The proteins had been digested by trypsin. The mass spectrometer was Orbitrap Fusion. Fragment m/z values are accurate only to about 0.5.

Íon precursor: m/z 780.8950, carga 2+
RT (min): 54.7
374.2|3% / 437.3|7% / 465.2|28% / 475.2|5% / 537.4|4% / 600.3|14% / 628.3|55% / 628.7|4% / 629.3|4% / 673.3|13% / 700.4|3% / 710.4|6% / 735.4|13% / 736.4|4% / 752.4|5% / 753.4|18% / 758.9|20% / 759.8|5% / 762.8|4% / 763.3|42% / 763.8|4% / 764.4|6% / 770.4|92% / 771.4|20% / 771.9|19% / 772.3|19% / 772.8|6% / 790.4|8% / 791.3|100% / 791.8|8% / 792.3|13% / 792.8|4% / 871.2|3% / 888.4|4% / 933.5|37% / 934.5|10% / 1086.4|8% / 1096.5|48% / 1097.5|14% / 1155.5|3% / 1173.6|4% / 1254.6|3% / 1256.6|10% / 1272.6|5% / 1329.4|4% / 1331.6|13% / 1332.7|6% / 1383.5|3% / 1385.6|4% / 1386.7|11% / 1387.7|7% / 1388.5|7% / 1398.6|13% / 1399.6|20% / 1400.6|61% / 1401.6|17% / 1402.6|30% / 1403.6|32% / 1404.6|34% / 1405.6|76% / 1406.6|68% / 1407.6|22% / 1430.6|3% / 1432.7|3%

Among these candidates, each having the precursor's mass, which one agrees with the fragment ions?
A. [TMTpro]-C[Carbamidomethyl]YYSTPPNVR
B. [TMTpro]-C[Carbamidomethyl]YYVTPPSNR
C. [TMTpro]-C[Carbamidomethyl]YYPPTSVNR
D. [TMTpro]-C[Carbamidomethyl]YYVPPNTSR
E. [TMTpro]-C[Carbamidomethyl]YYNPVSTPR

Select C ([TMTpro]-C[Carbamidomethyl]YYPPTSVNR). Matched ions (b and y): 8 for A, 8 for B, 13 for C, 7 for D and 7 for E.

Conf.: 0.99
Matched peaks: b3+ at 791.3, y7+ at 770.4, b2+ at 628.3, y9+ at 1096.5, a3+ at 763.3, y8+ at 933.5, b1+ at 465.2, y7+ isotope at 771.4, parent-H2O++ at 771.9, y7-NH3+ at 753.4, a2+ at 600.3, y9+ isotope at 1097.5, y6+ at 673.3, b9+ at 1386.7, y8+ isotope at 934.5, b6+ at 1086.4, b9+ isotope at 1387.7, a1+ at 437.3, y4+ at 475.2, b8+ at 1272.6, y7-H2O+ at 752.4, b7+ at 1173.6, b4+ at 888.4, b8-H2O+ at 1254.6, b7-H2O+ at 1155.5